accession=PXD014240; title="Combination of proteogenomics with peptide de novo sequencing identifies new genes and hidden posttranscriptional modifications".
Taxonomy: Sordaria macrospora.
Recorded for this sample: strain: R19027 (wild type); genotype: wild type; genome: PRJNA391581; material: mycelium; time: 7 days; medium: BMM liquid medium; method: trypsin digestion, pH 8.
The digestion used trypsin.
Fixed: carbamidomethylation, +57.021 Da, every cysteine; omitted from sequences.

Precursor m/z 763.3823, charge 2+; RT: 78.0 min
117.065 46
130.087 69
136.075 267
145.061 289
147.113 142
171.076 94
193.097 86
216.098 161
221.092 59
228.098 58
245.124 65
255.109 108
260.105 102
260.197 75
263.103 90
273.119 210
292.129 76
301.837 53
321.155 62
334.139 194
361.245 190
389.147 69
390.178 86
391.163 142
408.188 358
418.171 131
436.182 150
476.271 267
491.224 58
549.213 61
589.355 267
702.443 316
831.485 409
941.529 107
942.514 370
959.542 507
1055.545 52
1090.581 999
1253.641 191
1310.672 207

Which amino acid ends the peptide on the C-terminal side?
Lysine, written K.

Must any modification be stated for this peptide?
No, none.

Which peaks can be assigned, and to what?
117.065 → a2
130.087 → y1-NH3
136.075 → imm Y
145.061 → b2
147.113 → y1
193.097 → internal GY-CO
216.098 → b3
221.092 → internal GY
245.124 → a4
255.109 → b4-H2O
260.105 → internal MQ
260.197 → y2
273.119 → b4
292.129 → internal AGY
361.245 → y3
389.147 → internal MQE
408.188 → a5
418.171 → b5-H2O
436.182 → b5
476.271 → y4
549.213 → b6-H2O
589.355 → y5
702.443 → y6
831.485 → y7
941.529 → y8-H2O
942.514 → y8-NH3
959.542 → y8
1090.581 → y9
1253.641 → y10
1310.672 → y11

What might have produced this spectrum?
SGAGYMQELLDTIK (secure, 99%)

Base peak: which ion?
That peak, m/z 1090.581, is y9: the last 9 residues (MQELLDTIK), charge 1+.